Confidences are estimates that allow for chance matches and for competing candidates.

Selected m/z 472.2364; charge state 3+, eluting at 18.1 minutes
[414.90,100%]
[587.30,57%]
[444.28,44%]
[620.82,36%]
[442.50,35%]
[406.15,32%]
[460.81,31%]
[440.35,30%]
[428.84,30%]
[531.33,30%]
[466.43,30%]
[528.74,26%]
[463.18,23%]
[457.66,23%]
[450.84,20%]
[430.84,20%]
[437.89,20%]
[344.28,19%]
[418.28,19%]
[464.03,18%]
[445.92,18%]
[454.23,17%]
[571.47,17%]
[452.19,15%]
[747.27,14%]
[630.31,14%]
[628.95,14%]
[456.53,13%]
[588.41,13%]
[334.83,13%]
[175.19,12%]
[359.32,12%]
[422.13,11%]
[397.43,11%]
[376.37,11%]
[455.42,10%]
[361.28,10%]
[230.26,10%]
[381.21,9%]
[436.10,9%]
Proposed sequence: [+229.1629]-LEDC[+57.0215]HLQDR
Estimated confidence: confident, 98%
Other possibilities: none
Mods: a TMT 6/10/11-plex tag on the N-terminus and carbamidomethylation on C4
Chemical formula: C55[13C]4H96N17[15N]O20S
Precursor error: +0.0 ppm
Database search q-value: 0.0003
Taxon: Homo sapiens
Order not fixed by the main ion series: L1-D3, Q7-D8
Peaks accounted for: 175.19 y1, 334.83 y5(2+), 414.90 y6(2+), 418.28 y3, 442.50 b5(2+), 444.28 a2, 454.23 b2-H2O, 466.43 p-H2O(3+), 531.33 y4, 587.30 b3, 588.41 b3 iso1, 620.82 b8(2+), 747.27 b4

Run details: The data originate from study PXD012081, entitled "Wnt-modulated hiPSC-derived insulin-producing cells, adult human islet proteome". The sample was taken from Homo sapiens. Sample conditions: run type: fraction series; material: hiPSC-derived pancreatic endocrine cells and adult pancreatic islets (mixed in TMT pool); extract: basic pH reversed-phase peptide fraction. Digestion enzyme: trypsin. The spectra come from Orbitrap Fusion, and fragmentation was by CID. Fragment masses are of low resolution, good to about 0.5 m/z.